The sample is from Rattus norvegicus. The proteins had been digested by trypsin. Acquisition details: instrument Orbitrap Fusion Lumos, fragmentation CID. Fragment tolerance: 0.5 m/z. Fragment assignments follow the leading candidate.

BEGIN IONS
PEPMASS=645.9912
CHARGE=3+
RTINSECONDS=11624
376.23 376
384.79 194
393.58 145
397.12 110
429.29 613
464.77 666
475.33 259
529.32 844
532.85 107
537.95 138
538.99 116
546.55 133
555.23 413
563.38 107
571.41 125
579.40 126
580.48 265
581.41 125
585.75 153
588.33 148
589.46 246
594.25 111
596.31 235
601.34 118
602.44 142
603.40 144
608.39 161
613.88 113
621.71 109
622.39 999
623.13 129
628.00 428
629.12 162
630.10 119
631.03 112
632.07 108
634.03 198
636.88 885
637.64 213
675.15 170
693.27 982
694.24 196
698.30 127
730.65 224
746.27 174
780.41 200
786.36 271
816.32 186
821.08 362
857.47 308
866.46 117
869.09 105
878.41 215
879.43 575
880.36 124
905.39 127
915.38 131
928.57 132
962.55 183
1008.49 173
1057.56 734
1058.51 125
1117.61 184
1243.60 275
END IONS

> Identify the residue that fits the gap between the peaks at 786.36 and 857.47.
Subtraction gives 71.11, which matches the residue mass of alanine (A) (71.04).

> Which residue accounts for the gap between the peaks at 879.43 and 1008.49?
The spacing of 129.06 matches glutamate (E), whose residue mass is 129.04.

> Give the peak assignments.
397.12 = y(3); 429.29 = b(6)^2; 464.77 = b(7)^2; 529.32 = b(8)^2; 596.31 = y(5); 622.39 = b(9)^2; 693.27 = y(6); 694.24 = y(6) iso1; 786.36 = b(5); 821.08 = b(13)^2; 857.47 = b(6); 869.09 = b(14)-H2O^2; 878.41 = b(14)^2; 879.43 = y(7); 880.36 = y(7) iso1; 928.57 = b(7); 1008.49 = y(8); 1057.56 = b(8); 1058.51 = b(8) iso1; 1243.60 = b(9)

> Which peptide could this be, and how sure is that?
(+229.16)-QIDTVAAEWPAQTNY
Posterior probability: 99%

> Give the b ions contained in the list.
b5, b6, b7, b8, b9, b13 and b14.